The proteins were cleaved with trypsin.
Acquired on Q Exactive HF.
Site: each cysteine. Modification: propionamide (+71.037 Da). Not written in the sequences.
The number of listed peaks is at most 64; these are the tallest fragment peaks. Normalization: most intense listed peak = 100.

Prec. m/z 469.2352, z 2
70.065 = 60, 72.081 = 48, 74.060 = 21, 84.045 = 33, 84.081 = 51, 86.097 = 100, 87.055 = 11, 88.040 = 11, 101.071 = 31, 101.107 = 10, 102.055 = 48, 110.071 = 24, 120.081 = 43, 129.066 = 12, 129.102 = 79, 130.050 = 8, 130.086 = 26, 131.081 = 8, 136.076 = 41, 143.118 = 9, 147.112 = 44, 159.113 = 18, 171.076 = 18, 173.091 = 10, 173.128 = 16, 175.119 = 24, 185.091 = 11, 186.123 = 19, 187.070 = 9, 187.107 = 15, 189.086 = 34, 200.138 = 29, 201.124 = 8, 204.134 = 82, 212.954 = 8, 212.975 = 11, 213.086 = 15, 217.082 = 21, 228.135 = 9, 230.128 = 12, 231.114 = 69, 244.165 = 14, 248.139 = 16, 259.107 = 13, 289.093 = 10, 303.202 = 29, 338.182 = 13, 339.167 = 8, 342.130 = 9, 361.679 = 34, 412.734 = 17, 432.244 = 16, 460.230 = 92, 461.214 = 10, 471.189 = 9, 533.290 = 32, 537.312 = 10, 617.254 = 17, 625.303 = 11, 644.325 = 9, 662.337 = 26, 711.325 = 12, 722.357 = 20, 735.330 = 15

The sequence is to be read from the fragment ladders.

The precursor ion (m/z 469.2352, charge 2+) has a neutral mass of 936.456 Da.

y series (read from the C-terminus; start 19.018, water plus a proton):
y1 147.112: +128.094 = K
y2 204.134: +57.022 = G
y3 303.202: +99.068 = V
y4 432.244: +129.042 = E
y5 533.290: +101.046 = T
y6 662.337: +129.047 = E
What remains between the final y ion and the whole peptide (MH+)? 275.13 = a mass that would fit F + Q, or K + M(+15.99)

The steps fix [gap 275.13]ETEVGK, where a mass stands for residues that they leave open.

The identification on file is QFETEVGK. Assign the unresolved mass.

QF weighs 275.127, for the gap of 275.13.
Whole peptide: calculated 936.455 Da, measured 936.456.

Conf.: secure
Peak labels: 72.081 [imm(V)] | 74.060 [imm(T)] | 84.045 [imm(E-H2O)] | 84.081 [imm(K-NH3)] | 101.071 [a1] | 101.107 [imm(K)] | 102.055 [imm(E)] | 120.081 [imm(F)] | 129.102 [y1-H2O] | 130.086 [y1-NH3] | 147.112 [y1] | 186.123 [y2-H2O] | 187.107 [y2-NH3] | 204.134 [y2] | 248.139 [a2] | 259.107 [b2-NH3] | 303.202 [y3] | 432.244 [y4] | 460.230 [prec-H2O²⁺] | 533.290 [y5] | 617.254 [b5-H2O] | 644.325 [y6-H2O] | 662.337 [y6]